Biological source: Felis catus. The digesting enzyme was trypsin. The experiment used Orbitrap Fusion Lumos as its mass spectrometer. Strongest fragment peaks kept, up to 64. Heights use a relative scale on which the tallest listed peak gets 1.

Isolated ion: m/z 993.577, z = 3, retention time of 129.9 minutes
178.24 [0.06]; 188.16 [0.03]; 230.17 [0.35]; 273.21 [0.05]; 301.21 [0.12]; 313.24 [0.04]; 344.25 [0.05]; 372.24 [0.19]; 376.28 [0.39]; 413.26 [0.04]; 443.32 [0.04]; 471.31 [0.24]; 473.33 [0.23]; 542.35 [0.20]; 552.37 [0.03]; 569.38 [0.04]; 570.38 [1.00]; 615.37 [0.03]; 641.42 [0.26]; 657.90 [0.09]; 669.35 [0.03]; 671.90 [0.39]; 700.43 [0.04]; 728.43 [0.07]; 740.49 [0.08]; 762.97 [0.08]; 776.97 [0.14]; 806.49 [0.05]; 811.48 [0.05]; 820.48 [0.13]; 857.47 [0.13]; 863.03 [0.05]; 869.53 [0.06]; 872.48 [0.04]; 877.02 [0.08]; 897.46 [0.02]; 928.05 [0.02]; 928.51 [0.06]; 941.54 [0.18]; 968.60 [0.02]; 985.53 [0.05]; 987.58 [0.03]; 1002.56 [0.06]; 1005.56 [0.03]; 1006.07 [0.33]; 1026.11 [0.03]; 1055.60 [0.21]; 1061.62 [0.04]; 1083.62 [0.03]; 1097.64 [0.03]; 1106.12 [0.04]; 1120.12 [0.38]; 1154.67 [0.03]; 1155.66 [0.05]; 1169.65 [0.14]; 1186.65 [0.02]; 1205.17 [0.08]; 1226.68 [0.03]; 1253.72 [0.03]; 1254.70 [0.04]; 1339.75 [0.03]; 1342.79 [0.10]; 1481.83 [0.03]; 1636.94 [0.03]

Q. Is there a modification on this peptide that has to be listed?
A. Yes. On the peptide: a TMT 6/10/11-plex tag on the N-terminus, a TMT 6/10/11-plex tag on K9 and a TMT 6/10/11-plex tag on K22.

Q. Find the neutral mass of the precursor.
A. It is 2977.709 Da, since (m/z − 1.00728) × 3 gives that value.

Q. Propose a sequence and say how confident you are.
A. [TMT6plex]-AAVAWEAGK[TMT6plex]PLSIEEVEVAPPK[TMT6plex] [99%]

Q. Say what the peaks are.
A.
y3 570.38
y1 376.28
b9^2 671.90
b17^2 1120.12
tag ion 230.17
b15^2 1006.07
y4 641.42
b3 471.31
y2 473.33
b16^2 1055.60
b4 542.35
b2 372.24
b14^2 941.54
b11^2 776.97
b18^2 1169.65
b12^2 820.48
b6 857.47
b1 301.21
b9 1342.79
b19^2 1205.17
b13^2 877.02
y5 740.49
b5 728.43
y6 869.53
b7 928.51
a1 273.21
b12-H2O^2 811.48
b8 985.53
a2 344.25
y16^2 1061.62
a5 700.43
a3 443.32
y19^2 1254.70
y9 1226.68
y13 1636.94
y3-H2O 552.37
prec-H2O^3 987.58
EAGK[TMT6plex] internal 615.37
y8 1097.64
y15^2 1026.11
PLSIEE internal 669.35
y7 968.60

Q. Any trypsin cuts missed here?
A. The peptide contains none.

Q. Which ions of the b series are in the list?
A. b1, b2, b3, b4, b5, b6, b7, b8, b9, b11, b12, b13, b14, b15, b16, b17, b18 and b19.